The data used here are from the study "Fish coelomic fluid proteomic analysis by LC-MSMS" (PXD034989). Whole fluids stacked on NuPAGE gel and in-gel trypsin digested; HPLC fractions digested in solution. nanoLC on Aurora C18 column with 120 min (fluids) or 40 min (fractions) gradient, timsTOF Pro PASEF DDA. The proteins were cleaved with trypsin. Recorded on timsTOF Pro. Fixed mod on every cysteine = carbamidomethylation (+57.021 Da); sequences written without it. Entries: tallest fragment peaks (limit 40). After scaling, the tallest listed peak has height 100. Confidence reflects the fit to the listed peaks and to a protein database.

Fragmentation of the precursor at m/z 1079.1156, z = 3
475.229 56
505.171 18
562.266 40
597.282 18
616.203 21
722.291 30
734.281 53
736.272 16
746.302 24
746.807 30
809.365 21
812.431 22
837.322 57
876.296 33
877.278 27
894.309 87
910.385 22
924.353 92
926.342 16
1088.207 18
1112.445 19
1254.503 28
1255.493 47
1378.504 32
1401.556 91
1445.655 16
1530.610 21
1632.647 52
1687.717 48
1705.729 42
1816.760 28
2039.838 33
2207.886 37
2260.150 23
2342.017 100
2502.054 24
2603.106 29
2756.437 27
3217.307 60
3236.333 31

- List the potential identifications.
  #1 TCNEQTCPINCLLTEFGSWSDCSPCAK (0.99)

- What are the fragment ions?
  y4+ 475.229
y5+ 562.266
y6+ 722.291
y7+ 837.322
y8+ 924.353
y11+ 1254.503
y12+ 1401.556
y13+ 1530.610
y20+ 2342.017
y21+ 2502.054
y22+ 2603.106
b4+ 505.171
b6+ 734.281
b7+ 894.309
b11+ 1378.504
b14+ 1705.729
b5-NH3+ 616.203
b7-H2O+ 876.296
b7-NH3+ 877.278
b14-H2O+ 1687.717
b15-H2O+ 1816.760

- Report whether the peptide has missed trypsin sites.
  It has none.

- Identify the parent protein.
  Complement component 6, duplicate 2 (LOC116034818, A0A8D0AK54, Sander lucioperca), residues 74 to 100.